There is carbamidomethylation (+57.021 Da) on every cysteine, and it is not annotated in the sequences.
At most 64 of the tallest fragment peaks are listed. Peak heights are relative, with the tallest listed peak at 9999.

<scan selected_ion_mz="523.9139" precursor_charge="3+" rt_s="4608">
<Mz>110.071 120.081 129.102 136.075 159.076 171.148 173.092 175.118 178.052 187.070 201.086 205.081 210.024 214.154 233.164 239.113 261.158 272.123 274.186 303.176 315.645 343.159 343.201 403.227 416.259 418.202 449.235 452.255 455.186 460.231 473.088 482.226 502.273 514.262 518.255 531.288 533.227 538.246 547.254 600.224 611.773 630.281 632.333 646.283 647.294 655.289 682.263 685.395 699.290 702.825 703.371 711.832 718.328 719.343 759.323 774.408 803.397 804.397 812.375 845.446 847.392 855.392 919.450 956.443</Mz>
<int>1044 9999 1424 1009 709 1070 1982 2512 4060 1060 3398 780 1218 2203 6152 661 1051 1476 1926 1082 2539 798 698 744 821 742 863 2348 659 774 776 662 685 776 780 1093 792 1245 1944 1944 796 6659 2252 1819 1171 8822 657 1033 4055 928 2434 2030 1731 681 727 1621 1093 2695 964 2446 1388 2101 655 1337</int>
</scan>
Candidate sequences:
  FLSEHTHAEDEVR: 99%
Calculated mass: 1568.7219 Da | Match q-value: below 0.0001 | Measured neutral mass: 1568.720 Da
Peaks accounted for:
y(1) 175.118
y(2) 274.186
y(3) 403.227
y(4) 518.255
y(5) 647.294
y(6) 718.328
y(7) 855.392
y(8) 956.443
y(9)(2+) 547.254
y(10)(2+) 611.773
y(11)(2+) 655.289
y(12)(2+) 711.832
b(2) 261.158
y(9)-H2O(2+) 538.246
y(11)-H2O(2+) 646.283
y(12)-H2O(2+) 702.825
a(2) 233.164
internal AE-CO 173.092
internal AE 201.086
internal HT 239.113
internal SEHT 455.186
imm(H) 110.071
imm(F) 120.081

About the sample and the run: The peptides result from digestion with trypsin. Spectra were recorded on Q Exactive using HCD fragmentation.